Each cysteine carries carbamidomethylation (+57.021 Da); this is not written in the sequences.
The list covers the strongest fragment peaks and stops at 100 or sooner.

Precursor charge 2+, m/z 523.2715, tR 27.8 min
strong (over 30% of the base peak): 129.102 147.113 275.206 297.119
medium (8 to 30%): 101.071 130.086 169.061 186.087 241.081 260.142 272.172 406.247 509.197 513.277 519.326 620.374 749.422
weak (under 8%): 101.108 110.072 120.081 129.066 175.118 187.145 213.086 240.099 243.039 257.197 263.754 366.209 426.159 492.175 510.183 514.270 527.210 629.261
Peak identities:
* 147.113 = y1
* 275.206 = y2
* 406.247 = y3
* 519.326 = y4
* 620.374 = y5
* 749.422 = y6
* 169.061 = b2
* 297.119 = b3
* 426.159 = b4
* 527.210 = b5
* 129.102 = y1-18
* 130.086 = y1-17
* 257.197 = y2-18
* 366.209 = y6-18^2
* 509.197 = b5-18
* 510.183 = b5-17
* 514.270 = parent-18^2
* 186.087 = int(GQ)
* 260.142 = int(MK)
* 101.071 = Imm-Q
* 101.108 = Imm-K
Shortlist:
1) [-17.0265]-QGQETIMKK [99%]
Mods: cyclisation to pyroglutamate on the N-terminus | Precursor mass error: +1.0 ppm | Explained intensity: 83% | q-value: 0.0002 | From protein: Sialate O-acetylesterase (SIAE, Q9HAT2) | Taxon: Homo sapiens | Precursor neutral mass: 1044.528 Da | Stretches of unproven order: Q1-G2

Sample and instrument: Sampled organism(s): Homo sapiens. Recorded for this sample: run type: fraction series; material: kidney cortex biopsy, pooled; fraction: gel slice 19. Digestion: trypsin. Instrument of acquisition: Q Exactive HF.